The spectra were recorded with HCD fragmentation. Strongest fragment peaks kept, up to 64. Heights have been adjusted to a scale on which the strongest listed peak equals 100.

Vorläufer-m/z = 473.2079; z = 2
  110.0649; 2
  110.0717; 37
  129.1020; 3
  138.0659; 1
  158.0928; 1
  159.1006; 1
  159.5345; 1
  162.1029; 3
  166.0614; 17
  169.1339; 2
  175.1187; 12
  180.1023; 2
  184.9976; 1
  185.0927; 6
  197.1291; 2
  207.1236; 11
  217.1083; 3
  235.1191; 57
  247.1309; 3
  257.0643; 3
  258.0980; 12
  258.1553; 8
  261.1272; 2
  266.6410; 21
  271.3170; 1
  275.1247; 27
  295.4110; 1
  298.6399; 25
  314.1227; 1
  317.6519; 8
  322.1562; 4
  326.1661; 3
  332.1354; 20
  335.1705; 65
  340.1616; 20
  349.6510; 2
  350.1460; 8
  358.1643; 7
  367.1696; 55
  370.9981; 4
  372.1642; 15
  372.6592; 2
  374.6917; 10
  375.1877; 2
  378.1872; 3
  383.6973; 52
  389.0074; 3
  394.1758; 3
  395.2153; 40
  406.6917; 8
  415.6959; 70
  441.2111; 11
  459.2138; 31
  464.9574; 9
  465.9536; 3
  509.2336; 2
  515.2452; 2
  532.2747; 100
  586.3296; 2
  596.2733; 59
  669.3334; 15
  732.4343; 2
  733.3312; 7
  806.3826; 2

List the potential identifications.
DPHHHM(+15.99)R (prob. 99%)

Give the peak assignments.
y(1) at 175.1187 | y(2) at 322.1562 | y(3) at 459.2138 | y(4) at 596.2733 | y(4)²⁺ at 298.6399 | y(5) at 733.3312 | y(5)²⁺ at 367.1696 | y(6)²⁺ at 415.6959 | b(3) at 350.1460 | y(1)-NH3 at 158.0928 | y(2)-CH4SO at 258.1553 | y(3)-CH4SO at 395.2153 | y(4)-CH4SO at 532.2747 | y(4)-CH4SO²⁺ at 266.6410 | y(5)-CH4SO at 669.3334 | y(5)-CH4SO²⁺ at 335.1705 | y(6)-CH4SO²⁺ at 383.6973 | b(3)-H2O at 332.1354 | a(2) at 185.0927 | prec-CH4SO²⁺ at 441.2111 | int. PHHH at 509.2336 | H immonium at 110.0717

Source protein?
Transducin-like enhancer protein 4 (TLE4, Q04727), residues 425 to 431.